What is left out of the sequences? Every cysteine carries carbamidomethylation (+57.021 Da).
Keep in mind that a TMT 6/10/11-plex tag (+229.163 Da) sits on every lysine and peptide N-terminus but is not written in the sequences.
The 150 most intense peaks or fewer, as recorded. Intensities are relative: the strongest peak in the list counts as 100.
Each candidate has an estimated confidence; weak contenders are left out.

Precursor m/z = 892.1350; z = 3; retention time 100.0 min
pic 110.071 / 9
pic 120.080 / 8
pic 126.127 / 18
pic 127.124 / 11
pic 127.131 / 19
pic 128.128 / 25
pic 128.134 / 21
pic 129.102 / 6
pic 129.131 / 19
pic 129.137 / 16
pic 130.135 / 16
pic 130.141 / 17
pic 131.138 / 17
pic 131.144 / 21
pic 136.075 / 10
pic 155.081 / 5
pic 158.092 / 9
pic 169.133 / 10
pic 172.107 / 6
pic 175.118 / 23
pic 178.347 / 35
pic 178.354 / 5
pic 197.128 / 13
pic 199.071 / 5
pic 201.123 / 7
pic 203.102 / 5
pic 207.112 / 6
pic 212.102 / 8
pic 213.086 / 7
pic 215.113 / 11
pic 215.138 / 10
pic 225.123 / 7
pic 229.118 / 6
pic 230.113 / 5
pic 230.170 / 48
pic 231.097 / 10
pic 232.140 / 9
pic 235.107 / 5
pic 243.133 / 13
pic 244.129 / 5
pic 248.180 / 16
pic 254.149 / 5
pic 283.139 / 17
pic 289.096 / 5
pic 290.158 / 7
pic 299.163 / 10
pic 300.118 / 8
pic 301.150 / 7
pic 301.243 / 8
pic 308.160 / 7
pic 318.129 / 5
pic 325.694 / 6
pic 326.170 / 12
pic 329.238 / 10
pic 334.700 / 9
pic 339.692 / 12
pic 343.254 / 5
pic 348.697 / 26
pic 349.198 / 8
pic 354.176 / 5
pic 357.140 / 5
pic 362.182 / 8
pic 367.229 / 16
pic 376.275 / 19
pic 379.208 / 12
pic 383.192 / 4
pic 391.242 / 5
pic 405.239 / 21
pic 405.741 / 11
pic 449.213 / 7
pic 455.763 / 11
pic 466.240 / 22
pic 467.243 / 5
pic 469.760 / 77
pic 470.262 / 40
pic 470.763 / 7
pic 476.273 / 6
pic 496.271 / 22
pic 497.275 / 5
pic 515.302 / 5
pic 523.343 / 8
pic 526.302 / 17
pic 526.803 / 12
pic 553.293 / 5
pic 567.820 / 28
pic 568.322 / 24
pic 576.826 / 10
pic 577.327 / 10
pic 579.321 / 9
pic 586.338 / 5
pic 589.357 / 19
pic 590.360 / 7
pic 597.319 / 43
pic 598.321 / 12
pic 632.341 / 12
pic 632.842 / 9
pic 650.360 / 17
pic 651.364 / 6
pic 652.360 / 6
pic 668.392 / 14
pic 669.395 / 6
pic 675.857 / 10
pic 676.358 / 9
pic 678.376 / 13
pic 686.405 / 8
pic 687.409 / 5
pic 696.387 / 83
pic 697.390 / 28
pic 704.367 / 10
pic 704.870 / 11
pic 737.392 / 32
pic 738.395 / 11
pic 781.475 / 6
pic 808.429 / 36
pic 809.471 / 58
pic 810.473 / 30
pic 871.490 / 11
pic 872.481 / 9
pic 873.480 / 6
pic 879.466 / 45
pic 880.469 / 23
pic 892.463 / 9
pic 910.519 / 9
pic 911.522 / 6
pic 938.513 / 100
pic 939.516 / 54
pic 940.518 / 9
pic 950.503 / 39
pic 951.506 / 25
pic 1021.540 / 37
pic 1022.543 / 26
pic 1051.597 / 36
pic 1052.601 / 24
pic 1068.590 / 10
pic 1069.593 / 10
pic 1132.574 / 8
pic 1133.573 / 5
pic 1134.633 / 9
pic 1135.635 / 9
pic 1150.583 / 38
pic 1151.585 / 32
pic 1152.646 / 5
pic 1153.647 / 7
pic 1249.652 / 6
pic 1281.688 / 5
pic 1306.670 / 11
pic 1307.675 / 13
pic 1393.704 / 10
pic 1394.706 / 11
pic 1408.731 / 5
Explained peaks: 175.118 [y1 +R]; 232.140 [y2 +G]; 379.208 [y3 +F]; 466.240 [y4 +S]; 579.321 [y5 +I]; 650.360 [y6 +A]; 737.392 [y7 +S]; 808.429 [y8 +A]; 879.466 [y9 +A]; 950.503 [y10 +A]; 1021.540 [y11 +A]; 1150.583 [y12 +E]; 1249.652 [y13 +V]; 1306.670 [y14 +G]; 1393.704 [y15 +S]; 367.229 [b1 +H]; 496.271 [b2 +E]; 597.319 [b3 +T]; 299.163 [b3++]; 696.387 [b4 +V]; 348.697 [b4++]; 809.471 [b5 +L]; 405.239 [b5++]; 938.513 [b6 +E]; 469.760 [b6++]; 1051.597 [b7 +L]; 526.302 [b7++]; 1152.646 [b8 +T]; 576.826 [b8++]; 1281.688 [b9 +E]; 158.092 [y1-NH3]; 215.113 [y2-NH3]; 362.182 [y3-NH3]; 449.213 [y4-NH3]; 1132.574 [y12-H2O]; 290.158 [b3-H2O++]; 678.376 [b4-H2O]; 339.692 [b4-H2O++]; 1134.633 [b8-H2O]; 567.820 [b8-H2O++]; 675.857 [b10-H2O++]; 704.367 [b11-H2O++]; 668.392 [a4]; 781.475 [a5]; 910.519 [a6]; 197.128 [int(LT-H2O)]; 201.123 [int(TV)]; 203.102 [int(ET-CO)]; 207.112 [int(SF-CO)]; 212.102 [int(AAS-H2O)]; 213.086 [int(ET-H2O)]; 215.138 [int(LT)]; 225.123 [int(LE-H2O)]; 229.118 [int(VE)]; 230.113 [int(AAS)]; 231.097 [int(ET)]; 235.107 [int(SF)]; 243.133 [int(LE)]; 244.129 [int(SGV)]; 300.118 [int(TES-H2O)]; 301.150 [int(AAAS)]; 318.129 [int(TES)]; 110.071 [imm. H]; 120.080 [imm. F]; 230.170 [whole tag]; 126.127 [reporter]; 127.124 [reporter]; 127.131 [reporter]; 128.128 [reporter]; 128.134 [reporter]; 129.131 [reporter]; 129.137 [reporter]; 130.135 [reporter]; 130.141 [reporter]; 131.138 [reporter]; 131.144 [reporter]; 349.198 [b4++ isotope]; 405.741 [b5++ isotope]; 467.243 [y4 isotope]; 470.262 [b6++ isotope]; 470.763 [b6++ 2nd isotope]; 497.275 [b2 isotope]; 526.803 [b7++ isotope]; 568.322 [b8-H2O++ isotope]; 577.327 [b8++ isotope]; 598.321 [b3 isotope]; 651.364 [y6 isotope]; 669.395 [a4 isotope]; 676.358 [b10-H2O++ isotope]; 697.390 [b4 isotope]; 704.870 [b11-H2O++ isotope]; 738.395 [y7 isotope]; 810.473 [b5 isotope]; 880.469 [y9 isotope]; 911.522 [a6 isotope]; 939.516 [b6 isotope]; 940.518 [b6 2nd isotope]; 951.506 [y10 isotope]; 1022.543 [y11 isotope]; 1052.601 [b7 isotope]; 1133.573 [y12-H2O isotope]; 1135.635 [b8-H2O isotope]; 1151.585 [y12 isotope]; 1153.647 [b8 isotope]; 1307.675 [y14 isotope]; 1394.706 [y15 isotope]
Sequences that fit:
#1 HETVLELTESGVEAAAASAISFGR | 99%
Precursor error: +0.7 ppm; Intensity explained: 83%; Bonds covered: 23 of 23; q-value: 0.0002; Stretches of unproven order: none
Apparently also in the isolation window: VM[Oxidation]LPGQCQYLGLPVADYFK (3+), giving 376.275 [y1]; 476.273 [b2]; 523.343 [y2]; 589.357 [b3]; 686.405 [b4]; 871.490 [b6]; 1068.590 [y7]

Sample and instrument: Species listed for the study: Homo sapiens and Mus musculus. The study profiles proteome, phosphoproteome and enriched kinome of estrogen receptor-positive breast cancer patient-derived xenograft tumors, including ESR1 fusion-driven models, to find kinase reprogramming that could be targeted. Tumors were compared in multiplexed TMT experiments with deep fractionation and by targeted kinobead assays. Conditions of this sample: material: patient-derived xenograft tumor; clinical group: ER-positive breast cancer; fraction: 04. Protease used: trypsin. Measured on LTQ Orbitrap (HCD).